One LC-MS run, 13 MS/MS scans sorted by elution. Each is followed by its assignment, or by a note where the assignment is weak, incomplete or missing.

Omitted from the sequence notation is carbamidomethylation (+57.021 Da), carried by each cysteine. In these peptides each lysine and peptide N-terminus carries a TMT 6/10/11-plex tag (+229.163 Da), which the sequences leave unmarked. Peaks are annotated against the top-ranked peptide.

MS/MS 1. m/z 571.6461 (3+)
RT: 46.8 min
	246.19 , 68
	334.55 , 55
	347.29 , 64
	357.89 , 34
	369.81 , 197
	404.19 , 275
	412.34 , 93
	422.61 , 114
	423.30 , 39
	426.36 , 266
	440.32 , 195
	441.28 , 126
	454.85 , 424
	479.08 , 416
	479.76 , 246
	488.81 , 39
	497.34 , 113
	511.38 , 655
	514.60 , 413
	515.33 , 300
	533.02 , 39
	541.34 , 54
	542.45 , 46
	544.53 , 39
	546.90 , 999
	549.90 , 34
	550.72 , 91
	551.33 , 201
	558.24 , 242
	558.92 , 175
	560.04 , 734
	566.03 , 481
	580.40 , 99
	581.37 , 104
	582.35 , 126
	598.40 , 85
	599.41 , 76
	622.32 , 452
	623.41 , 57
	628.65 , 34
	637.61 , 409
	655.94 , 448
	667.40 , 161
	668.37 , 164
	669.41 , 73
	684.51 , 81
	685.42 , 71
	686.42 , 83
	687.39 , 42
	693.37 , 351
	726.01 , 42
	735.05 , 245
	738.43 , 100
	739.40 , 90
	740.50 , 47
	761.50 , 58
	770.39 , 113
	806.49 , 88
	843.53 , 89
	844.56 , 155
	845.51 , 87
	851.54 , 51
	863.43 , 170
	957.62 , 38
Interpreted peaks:
y2 +AR 246.19
y4 +PP 440.32
y5 +T 541.34
y6 +G 598.40
b5 843.53
b7++ +LA 514.60
b8++ +S 558.24
y4-NH3 423.30
y6-H2O 580.40
y6-NH3 581.37
y8-H2O++ 369.81
y9-H2O 851.54
y9-H2O++ 426.36
a4 686.42
Call: INQEELASGTPPAR with an M+1 precursor
Certainty: 75%
Other candidates: IN[Deamidated]QEELASGTPPAR, probability 15%
The extra dalton could be deamidation or an isotope peak.
Source protein: FYN-binding protein 1 (FYB1, O15117)

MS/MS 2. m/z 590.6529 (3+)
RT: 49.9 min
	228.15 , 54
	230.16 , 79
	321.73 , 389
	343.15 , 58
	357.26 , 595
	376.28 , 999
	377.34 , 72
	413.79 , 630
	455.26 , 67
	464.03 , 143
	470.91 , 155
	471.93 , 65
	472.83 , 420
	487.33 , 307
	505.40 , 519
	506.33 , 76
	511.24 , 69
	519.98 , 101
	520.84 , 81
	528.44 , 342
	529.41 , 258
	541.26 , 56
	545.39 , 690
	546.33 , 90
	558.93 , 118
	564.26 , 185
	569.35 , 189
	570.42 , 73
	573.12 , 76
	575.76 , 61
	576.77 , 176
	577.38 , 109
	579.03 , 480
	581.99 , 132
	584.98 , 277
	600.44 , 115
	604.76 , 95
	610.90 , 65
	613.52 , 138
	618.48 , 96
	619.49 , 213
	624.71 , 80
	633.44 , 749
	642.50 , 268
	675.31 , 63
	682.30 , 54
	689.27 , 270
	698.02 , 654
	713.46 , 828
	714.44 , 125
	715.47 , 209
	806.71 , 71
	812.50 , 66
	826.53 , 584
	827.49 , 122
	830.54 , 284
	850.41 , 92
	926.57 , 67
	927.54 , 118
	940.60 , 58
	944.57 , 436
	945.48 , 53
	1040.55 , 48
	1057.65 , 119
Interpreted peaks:
y1 +K 376.28
y2 +E 505.40
y3 +L 618.48
y4 +N[Ammonia-loss] 715.47
y5 +D 830.54
y6 +N 944.57
y6++ 472.83
y7 +L 1057.65
y9++ +PA 613.52
b3 +NSN 545.39
b4 +P 642.50
b5 +A 713.46
b6 +L 826.53
b6++ 413.79
b7 +N 940.60
b7++ 470.91
b8++ +D 528.44
b9++ +N[Ammonia-loss] 576.77
b10++ +L 633.44
b11++ +E 698.02
y3-H2O 600.44
y5-H2O 812.50
y6-H2O 926.57
y6-NH3 927.54
y6-H2O++ 464.03
precursor-H2O+++ 584.98
y1 isotope 377.34
y2 isotope 506.33
b3 isotope 546.33
b5 isotope 714.44
b6 isotope 827.49
y6 isotope 945.48
Call: NSNPALNDN[Ammonia-loss]LEK
Certainty: 70%

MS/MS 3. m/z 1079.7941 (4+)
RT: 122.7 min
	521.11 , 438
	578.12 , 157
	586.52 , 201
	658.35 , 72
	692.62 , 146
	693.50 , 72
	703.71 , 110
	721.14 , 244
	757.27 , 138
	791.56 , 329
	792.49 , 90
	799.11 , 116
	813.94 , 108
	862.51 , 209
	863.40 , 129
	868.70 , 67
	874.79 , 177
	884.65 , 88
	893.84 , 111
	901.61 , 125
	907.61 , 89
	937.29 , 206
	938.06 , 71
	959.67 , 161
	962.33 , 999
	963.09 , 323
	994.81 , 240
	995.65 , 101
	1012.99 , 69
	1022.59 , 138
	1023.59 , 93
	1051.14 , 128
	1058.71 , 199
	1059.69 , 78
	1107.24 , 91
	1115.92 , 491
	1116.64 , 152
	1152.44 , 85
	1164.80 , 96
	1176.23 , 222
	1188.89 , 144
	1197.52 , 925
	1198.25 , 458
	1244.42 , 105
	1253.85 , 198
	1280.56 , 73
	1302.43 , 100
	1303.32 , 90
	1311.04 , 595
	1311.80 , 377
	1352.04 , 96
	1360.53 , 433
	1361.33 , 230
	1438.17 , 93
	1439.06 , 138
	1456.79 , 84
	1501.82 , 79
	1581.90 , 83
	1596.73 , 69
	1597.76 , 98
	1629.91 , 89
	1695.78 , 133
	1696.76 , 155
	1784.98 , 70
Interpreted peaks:
y3 +PIK 586.52
y5++ +PK 521.11
y6++ +N 578.12
y9++ +QET 757.27
y10++ +L 813.94
y11++ +C 893.84
y12++ +S 937.29
y13++ +D 994.81
y14++ +Q 1058.71
y15++ +N 1115.92
y16++ +Y 1197.52
y17++ +I 1253.85
y18++ +N 1311.04
y19++ +V 1360.53
y19+++ 907.61
y21+++ +GV 959.67
y22+++ +C 1012.99
b4 692.62
b5 +V 791.56
b6 +A 862.51
b7 +C 1022.59
b10 +GSN 1280.56
b11++ +C 721.14
b13 +GV 1596.73
b14 +V 1695.78
b16++ +NI 962.33
b19++ +YNQ 1164.80
b4 isotope 693.50
b5 isotope 792.49
b6 isotope 863.40
b7 isotope 1023.59
b14 isotope 1696.76
Call: NGQYVACGSNCGVVNIYNQDSCLQETNPKPIK with an M+1 precursor
Certainty: 45%
Other candidates: NGQYVACGSNCGVVNIYNQDSCLQETN[Deamidated]PKPIK, probability 25%; N[Deamidated]GQYVACGSNCGVVNIYNQDSCLQETNPKPIK, probability 15%; NGQYVACGSNCGVVNIYN[Deamidated]QDSCLQETNPKPIK, probability 5%
The extra dalton could be deamidation or an isotope peak.
Source protein: U3 small nucleolar RNA-associated protein 18 homolog (UTP18, Q9Y5J1)

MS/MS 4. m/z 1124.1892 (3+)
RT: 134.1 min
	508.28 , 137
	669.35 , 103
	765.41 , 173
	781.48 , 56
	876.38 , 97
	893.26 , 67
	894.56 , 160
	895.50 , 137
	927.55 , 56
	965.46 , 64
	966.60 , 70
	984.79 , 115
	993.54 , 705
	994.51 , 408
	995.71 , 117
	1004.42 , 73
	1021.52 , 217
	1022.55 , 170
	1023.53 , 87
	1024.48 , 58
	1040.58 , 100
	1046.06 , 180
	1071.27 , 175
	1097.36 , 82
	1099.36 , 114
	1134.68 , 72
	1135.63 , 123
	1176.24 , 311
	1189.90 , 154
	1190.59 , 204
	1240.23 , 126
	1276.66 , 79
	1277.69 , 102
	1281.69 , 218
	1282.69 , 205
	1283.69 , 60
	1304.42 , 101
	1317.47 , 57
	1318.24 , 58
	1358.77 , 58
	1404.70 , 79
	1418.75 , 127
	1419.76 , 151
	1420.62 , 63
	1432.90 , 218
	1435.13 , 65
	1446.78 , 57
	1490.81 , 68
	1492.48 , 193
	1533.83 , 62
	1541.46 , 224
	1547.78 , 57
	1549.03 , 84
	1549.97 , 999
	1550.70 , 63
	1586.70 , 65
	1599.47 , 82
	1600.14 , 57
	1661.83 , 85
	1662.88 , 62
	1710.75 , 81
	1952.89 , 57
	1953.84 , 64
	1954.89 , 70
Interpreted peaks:
y6 765.41
y8 +QQ 1021.52
y9 +I 1134.68
y10 +F 1281.69
y11 +H 1418.75
y20++ 1189.90
b2 +YD 508.28
b5 +GS[Formyl]T 781.48
b6 +I 894.56
b7 +V 993.54
b10 +PGE 1276.66
b11 +Q 1404.70
b14 +GAE 1661.83
b16 +YQ 1952.89
b25++ 1549.03
y8-NH3 1004.42
y7-NH3 or b6-H2O 876.38
b7 isotope 994.51
y8 isotope 1022.55
y10 isotope 1282.69
b14 isotope 1662.88
b16 isotope 1953.84
Call: YDGS[Formyl]TIVPGEQGAEYQHFIQQCTDDVR
Certainty: 55%
Other candidates: YDGST[Formyl]IVPGEQGAEYQHFIQQCTDDVR, probability 35%
Positional isomers that this scan does not fully resolve.
Source protein: Coactosin-like protein (COTL1, Q14019)

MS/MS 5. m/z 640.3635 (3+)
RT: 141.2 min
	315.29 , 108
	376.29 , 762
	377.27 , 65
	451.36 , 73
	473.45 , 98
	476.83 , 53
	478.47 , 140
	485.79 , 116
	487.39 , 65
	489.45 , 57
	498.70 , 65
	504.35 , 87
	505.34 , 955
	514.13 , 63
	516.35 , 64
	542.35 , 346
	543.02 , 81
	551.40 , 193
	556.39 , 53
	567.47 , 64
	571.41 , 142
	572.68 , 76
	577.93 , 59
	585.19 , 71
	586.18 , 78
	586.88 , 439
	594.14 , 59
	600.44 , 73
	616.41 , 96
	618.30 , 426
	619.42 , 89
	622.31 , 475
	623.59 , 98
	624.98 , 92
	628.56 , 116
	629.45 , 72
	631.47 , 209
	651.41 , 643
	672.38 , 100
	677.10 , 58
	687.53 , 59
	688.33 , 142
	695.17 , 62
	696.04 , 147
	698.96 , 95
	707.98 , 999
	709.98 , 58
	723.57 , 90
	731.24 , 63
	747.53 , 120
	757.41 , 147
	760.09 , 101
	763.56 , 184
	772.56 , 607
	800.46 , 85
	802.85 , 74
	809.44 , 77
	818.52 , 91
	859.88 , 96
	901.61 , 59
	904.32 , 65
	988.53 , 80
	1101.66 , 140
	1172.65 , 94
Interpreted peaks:
y1 +K 376.29
y2 +E 505.34
y4 +EL 747.53
y5 +A 818.52
b3 +DII 571.41
b5 +NN[Deamidated] 800.46
b6 +T 901.61
b6++ 451.36
b7 +S 988.53
b8 +L 1101.66
b9 +A 1172.65
b9++ 586.88
b10++ +E 651.41
b11++ +L 707.98
b12++ +E 772.56
y2-H2O 487.39
y3-H2O 600.44
b7-H2O++ 485.79
b8-H2O++ 542.35
b9-H2O++ 577.93
b11-H2O++ 698.96
b12-H2O++ 763.56
b8++ or y8-H2O++ 551.40
y3 or y9++ 618.30
y1 isotope 377.27
Call: DIINN[Deamidated]TSLAELEK
Certainty: 50%
Other candidates: DIIN[Deamidated]NTSLAELEK, probability 45%
Positional isomers that this scan does not fully resolve.
Source protein: Poly(A)-specific ribonuclease PARN (PARN, O95453)

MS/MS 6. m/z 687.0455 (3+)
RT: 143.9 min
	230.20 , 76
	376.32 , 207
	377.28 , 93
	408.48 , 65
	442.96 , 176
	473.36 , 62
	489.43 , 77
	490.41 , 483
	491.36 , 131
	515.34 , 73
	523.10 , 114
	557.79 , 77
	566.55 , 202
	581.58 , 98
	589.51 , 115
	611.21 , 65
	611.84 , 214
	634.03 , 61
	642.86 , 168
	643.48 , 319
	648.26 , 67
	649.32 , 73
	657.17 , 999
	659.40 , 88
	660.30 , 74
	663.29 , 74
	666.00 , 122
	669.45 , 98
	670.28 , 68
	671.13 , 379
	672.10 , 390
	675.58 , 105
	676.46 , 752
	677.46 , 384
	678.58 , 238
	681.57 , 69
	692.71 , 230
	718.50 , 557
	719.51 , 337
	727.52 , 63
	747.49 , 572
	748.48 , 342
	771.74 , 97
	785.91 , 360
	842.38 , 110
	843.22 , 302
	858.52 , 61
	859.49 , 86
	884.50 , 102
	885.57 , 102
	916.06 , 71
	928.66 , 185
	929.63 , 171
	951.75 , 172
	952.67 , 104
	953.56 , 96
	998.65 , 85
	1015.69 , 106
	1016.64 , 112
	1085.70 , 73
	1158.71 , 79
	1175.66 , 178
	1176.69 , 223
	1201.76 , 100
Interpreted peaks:
y1 +K 376.32
y3 +WN 676.46
y4 +A 747.49
y5 +H 884.50
y5++ 442.96
y6++ +C 523.10
y7++ +S 566.55
y9++ +PI 671.13
b3 +FLV 589.51
b4 +E 718.50
b6 +PI 928.66
b7 +S 1015.69
b8 +C 1175.66
b9++ +H 657.17
b10++ +A 692.71
y3-NH3 659.40
y2 or b2 490.41
b12++ or y12++ 842.38
y3 isotope 677.46
b4 isotope 719.51
y4 isotope 748.48
Call: FLVEPISCHAWNK
Certainty: 99%
Share of listed intensity explained: 55%; Bonds covered: 8 of 12; Source protein: Actin-related protein 2/3 complex subunit 1B (ARPC1B, O15143); Peptide ends: one end was not made by the enzyme; Order not shown by the fragments: F1-V3, P5-I6, W11-N12

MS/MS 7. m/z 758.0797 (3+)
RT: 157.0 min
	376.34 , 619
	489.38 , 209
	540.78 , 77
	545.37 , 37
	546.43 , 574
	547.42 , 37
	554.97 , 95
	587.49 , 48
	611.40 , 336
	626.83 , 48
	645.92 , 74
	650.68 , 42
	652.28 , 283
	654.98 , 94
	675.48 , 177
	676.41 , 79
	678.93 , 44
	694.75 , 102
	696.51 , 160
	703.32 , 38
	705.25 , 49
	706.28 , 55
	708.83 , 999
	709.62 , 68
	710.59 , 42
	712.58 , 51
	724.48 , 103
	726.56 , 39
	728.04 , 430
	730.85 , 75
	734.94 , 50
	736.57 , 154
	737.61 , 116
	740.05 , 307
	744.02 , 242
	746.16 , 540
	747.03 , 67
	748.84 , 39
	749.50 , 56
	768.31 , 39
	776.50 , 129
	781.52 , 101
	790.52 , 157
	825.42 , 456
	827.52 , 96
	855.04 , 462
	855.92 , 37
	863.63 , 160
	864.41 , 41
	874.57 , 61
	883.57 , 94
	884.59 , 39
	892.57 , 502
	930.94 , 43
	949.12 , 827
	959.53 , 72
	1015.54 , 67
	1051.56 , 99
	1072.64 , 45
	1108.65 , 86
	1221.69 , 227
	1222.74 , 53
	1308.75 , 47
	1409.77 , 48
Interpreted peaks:
y1 +K 376.34
y2 +L 489.38
y3 +G 546.43
y4 +E 675.48
y5 +T 776.50
y6 +S 863.63
y8 +ST 1051.56
y11++ +PWL 724.48
b6 825.42
b8 +PW 1108.65
b8++ 554.97
b9 +L 1221.69
b9++ 611.40
b10 +S 1308.75
b10++ 654.98
b11 +T 1409.77
b12++ +S 748.84
b15++ +TEG 892.57
b16++ +L 949.12
b10-H2O++ 645.92
b11-H2O++ 696.51
b12-H2O++ 740.05
b13-H2O++ 790.52
b14-H2O++ 855.04
b15-H2O++ 883.57
y3 isotope 547.42
y4 isotope 676.41
b9 isotope 1222.74
Call: IN[Ammonia-loss]GEAQPWLSTSTEGLK
Certainty: 60%
Other candidates: INGEAQ[Ammonia-loss]PWLSTSTEGLK, probability 10%
Positional isomers that this scan does not fully resolve.

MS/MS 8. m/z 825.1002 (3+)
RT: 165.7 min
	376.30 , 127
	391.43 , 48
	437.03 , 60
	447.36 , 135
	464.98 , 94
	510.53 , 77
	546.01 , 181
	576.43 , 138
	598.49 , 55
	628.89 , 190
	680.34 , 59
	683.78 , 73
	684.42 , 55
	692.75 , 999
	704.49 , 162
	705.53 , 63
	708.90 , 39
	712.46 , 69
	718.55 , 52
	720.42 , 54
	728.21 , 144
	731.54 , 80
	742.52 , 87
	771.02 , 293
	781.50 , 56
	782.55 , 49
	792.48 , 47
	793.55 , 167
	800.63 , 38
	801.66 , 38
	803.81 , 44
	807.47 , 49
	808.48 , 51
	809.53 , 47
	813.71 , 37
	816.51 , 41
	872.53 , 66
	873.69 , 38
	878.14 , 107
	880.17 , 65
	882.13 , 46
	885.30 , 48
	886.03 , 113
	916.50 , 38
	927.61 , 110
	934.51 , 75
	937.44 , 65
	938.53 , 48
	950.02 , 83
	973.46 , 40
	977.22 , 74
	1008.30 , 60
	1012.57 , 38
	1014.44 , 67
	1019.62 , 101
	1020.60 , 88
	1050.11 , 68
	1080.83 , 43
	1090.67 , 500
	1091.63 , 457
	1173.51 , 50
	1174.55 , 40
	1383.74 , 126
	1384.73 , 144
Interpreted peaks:
y1 +K 376.30
y2 +A 447.36
y3 +E 576.43
y5 +GA 704.49
y11 1383.74
y11++ 692.75
y12++ +A 728.21
y13++ +F 801.66
b4 598.49
b5 +N 712.46
b6 +C 872.53
b7 +F 1019.62
b8 +A 1090.67
b8++ 546.01
y6-NH3 816.51
y13-H2O++ 792.48
y5 isotope 705.53
b6 isotope 873.69
Call: ALALNCFAPIN[Ammonia-loss]DQEGAEAK
Certainty: 45%
Other candidates: ALALNCFAPINDQ[Ammonia-loss]EGAEAK, probability 20%
Positional isomers that this scan does not fully resolve.

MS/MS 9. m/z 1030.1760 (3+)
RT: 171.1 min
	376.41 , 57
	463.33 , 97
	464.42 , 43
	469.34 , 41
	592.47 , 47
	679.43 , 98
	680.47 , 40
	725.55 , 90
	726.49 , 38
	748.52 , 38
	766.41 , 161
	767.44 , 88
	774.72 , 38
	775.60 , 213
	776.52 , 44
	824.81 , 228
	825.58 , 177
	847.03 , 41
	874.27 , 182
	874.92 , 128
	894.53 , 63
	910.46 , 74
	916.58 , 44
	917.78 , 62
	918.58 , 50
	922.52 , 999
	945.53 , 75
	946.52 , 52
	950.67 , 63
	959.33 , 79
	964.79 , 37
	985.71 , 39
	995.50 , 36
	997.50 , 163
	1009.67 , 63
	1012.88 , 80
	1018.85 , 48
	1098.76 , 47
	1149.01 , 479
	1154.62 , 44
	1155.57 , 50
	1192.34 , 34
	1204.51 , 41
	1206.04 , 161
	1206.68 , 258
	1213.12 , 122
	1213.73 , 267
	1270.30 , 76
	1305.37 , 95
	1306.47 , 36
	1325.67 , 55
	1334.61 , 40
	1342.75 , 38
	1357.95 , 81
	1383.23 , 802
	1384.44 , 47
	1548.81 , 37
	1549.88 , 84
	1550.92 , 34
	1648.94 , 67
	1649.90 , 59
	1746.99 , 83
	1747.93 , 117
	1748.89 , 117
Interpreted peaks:
y1 +K 376.41
y2 +S 463.33
y3 +E 592.47
y4 +S 679.43
y5 +S 766.41
y6 +Q 894.53
y8 +EM 1154.62
y10 +ST 1342.75
b6 945.53
b10++ 725.55
b11 +V 1548.81
b12++ +V 824.81
b13 +V 1746.99
b13++ 874.27
b14++ +S 917.78
b19++ 1206.04
y5-H2O 748.52
y10-NH3 1325.67
y15-H2O++ 950.67
y4 isotope 680.47
y5 isotope 767.44
b6 isotope 946.52
Call: VT[Formyl]VVCEPEDYVVVSTEMQSSESK
Certainty: 35%

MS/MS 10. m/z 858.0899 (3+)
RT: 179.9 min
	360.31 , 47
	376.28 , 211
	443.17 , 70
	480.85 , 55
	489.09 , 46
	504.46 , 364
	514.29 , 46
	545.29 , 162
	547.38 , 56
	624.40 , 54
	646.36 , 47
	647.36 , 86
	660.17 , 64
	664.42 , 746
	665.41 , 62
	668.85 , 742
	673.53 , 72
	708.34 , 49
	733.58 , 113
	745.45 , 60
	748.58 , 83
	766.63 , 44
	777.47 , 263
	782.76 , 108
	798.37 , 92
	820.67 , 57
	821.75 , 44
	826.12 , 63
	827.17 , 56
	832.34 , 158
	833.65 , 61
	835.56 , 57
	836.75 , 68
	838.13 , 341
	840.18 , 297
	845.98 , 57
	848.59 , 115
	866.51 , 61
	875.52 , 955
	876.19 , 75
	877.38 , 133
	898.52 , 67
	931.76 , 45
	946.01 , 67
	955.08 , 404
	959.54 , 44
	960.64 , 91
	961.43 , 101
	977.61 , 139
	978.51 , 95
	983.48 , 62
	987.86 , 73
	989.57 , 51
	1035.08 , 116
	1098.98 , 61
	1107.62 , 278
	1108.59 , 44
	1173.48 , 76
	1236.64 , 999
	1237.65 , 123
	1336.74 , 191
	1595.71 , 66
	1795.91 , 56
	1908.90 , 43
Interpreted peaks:
y1 +K 376.28
y2 +Q 504.46
y3 +C 664.42
y4 +L 777.47
y5 +A 848.59
y6 +T[Formyl] 977.61
y9 +PDF 1336.74
y9++ 668.85
y10++ +E 733.58
b4 748.58
b5 +E 877.38
b7 +TE 1107.62
b8 +E 1236.64
b11 +PDF 1595.71
b13 +T[Formyl]A 1795.91
b13++ 898.52
b14 +L 1908.90
b14++ 955.08
b15++ +C 1035.08
b16++ +Q 1098.98
y3-H2O 646.36
y3-NH3 647.36
y6-H2O 959.54
y12-NH3++ 840.18
b14-H2O++ 946.01
b11++ or y11++ 798.37
b6-H2O or y6-NH3 960.64
y3 isotope 665.41
b7 isotope 1108.59
b8 isotope 1237.65
Call: LEFEETEEPDFT[Formyl]ALCQK
Certainty: 90%
Share of listed intensity explained: 64%; Bonds covered: 10 of 16; Source protein: Retinoblastoma-associated protein (RB1, P06400); Order not shown by the fragments: L1-E4, T6-E7, P9-F11

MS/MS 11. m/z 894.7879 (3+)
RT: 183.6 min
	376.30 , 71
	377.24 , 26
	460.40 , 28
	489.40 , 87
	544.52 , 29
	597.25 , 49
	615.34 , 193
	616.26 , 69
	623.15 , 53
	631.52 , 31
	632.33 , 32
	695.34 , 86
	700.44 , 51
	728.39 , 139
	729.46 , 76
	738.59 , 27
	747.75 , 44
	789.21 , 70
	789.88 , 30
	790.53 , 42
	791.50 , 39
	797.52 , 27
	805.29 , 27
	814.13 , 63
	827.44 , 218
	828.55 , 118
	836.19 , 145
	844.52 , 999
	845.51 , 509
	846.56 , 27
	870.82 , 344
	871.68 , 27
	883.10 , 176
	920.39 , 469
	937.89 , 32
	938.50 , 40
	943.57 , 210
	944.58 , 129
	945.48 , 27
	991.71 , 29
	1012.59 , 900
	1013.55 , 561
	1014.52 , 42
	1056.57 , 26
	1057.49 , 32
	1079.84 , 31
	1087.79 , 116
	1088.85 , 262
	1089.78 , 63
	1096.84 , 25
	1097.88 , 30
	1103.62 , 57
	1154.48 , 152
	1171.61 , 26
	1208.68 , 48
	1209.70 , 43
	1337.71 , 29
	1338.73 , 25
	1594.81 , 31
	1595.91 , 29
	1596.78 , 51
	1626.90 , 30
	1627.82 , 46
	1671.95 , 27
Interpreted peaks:
y4 460.40
y7 +PTW 844.52
y8 +V 943.57
y9 +I 1056.57
y10 +D 1171.61
y15++ 836.19
b8 1012.59
b10 +PV 1208.68
b11 +E 1337.71
b14 +SSD 1626.90
b14++ 814.13
b15++ +I 870.82
b16++ +V 920.39
y10-NH3 1154.48
y7 isotope 845.51
y8 isotope 944.58
b8 isotope 1013.55
b10 isotope 1209.70
b11 isotope 1338.73
Call: VEN[Ammonia-loss]GEGTIPVESSDIVPTWDGIR
Certainty: 35%

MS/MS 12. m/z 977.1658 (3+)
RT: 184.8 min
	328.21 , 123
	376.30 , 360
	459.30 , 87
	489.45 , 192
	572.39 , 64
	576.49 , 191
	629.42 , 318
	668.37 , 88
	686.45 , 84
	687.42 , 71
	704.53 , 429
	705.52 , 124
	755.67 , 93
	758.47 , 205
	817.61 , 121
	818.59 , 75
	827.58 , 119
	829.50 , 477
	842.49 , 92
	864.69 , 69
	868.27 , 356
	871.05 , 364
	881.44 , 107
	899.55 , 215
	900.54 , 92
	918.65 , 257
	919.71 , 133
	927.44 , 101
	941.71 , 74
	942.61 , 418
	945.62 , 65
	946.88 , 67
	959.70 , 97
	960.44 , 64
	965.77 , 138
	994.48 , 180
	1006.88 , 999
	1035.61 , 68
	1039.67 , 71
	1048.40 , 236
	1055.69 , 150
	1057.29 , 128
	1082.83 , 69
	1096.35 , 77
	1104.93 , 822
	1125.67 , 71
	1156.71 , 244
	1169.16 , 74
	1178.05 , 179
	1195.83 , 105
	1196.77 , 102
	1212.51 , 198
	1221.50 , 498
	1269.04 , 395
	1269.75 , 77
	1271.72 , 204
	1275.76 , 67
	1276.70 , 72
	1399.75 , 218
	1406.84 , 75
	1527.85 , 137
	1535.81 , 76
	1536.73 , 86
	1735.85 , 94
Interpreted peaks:
y1 +K 376.30
y2 +L 489.45
y3 +S 576.49
y4 +Q 704.53
y5 +I 817.61
y6 +T 918.65
y8 +NY 1195.83
b2 +DN 459.30
b3 +L 572.39
b6 +AQQ 899.55
b9 +S[Formyl]FN 1275.76
b10 +M 1406.84
b11 +E 1535.81
b13++ +QA 868.27
b15++ +NY 1006.88
b16++ +T 1057.29
b19++ +IQS 1221.50
y4-H2O 686.45
b6-H2O 881.44
y4 isotope 705.52
y5 isotope 818.59
b6 isotope 900.54
y6 isotope 919.71
b11 isotope 1536.73
Call: DNLAQQS[Formyl]FNMEQANYTIQSLK
Certainty: 80%

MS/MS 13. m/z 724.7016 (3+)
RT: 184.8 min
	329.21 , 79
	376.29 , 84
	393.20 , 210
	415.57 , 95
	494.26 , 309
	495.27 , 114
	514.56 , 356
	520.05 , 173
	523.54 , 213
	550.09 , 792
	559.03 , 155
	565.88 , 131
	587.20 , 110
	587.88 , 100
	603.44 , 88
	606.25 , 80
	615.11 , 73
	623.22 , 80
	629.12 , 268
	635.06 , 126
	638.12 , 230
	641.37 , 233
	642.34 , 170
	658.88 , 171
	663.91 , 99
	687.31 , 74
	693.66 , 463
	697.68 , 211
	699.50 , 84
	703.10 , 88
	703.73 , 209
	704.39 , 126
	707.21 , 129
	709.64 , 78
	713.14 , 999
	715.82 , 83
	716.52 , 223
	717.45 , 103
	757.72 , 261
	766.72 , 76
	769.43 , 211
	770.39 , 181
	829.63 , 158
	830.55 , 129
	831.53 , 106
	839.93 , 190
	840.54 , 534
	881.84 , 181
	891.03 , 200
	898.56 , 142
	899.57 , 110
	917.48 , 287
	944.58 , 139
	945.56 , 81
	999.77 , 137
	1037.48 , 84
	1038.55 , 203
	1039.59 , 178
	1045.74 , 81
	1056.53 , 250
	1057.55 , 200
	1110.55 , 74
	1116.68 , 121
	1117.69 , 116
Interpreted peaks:
y3 +AM[Oxidation]R 393.20
y4 +T 494.26
y5 +F 641.37
y6 +Q 769.43
y7 +E 898.56
y9 +GT 1056.53
y11++ +TA 615.11
b3 +MLE 603.44
b4 +I 716.52
b5 +L 829.63
b6 +D 944.58
b7 +T 1045.74
b8 +A 1116.68
b8++ 559.03
b10++ +GT 638.12
b12++ +EQ 766.72
b13++ +F 839.93
b16++ +TAM[Oxidation] 999.77
y5-H2O 623.22
y10-NH3 1110.55
b8-H2O++ 550.09
b11-H2O++ 693.66
y4 isotope 495.27
b4 isotope 717.45
b6 isotope 945.56
y9 isotope 1057.55
Call: MLEILDTAGTEQFTAM[Oxidation]R
Certainty: 99%
Share of listed intensity explained: 42%; Bonds covered: 12 of 16; Peptide ends: one end was not made by the enzyme; Order not shown by the fragments: M1-E3, G9-T10, A15-M16

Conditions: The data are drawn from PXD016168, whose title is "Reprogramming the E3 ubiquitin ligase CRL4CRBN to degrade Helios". Species of origin: Homo sapiens. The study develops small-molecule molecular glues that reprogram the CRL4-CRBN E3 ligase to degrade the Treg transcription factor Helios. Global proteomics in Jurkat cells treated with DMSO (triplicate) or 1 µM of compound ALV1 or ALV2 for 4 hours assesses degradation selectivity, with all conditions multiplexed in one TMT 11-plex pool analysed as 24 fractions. Urea lysis, reduction/alkylation, methanol/chloroform precipitation, LysC/trypsin digestion, TMT 11-plex labelling, high-pH reversed-phase fractionation into 24 pooled fractions; nanoLC 190 min gradient on Orbitrap Fusion Lumos. Conditions of this sample: run type: fraction series; strain: Jurkat; material: cells; health: T-cell acute lymphoblastic leukemia cell line; time: 4 hours; tmt channels: vehicle (DMSO) x3, ALV1 1 µM, ALV2 1 µM; fraction: 15. The proteins were cleaved with trypsin. Fragmentation by CID; spectra measured on Orbitrap Fusion Lumos. Fragment masses are of low resolution, good to about 0.5 m/z.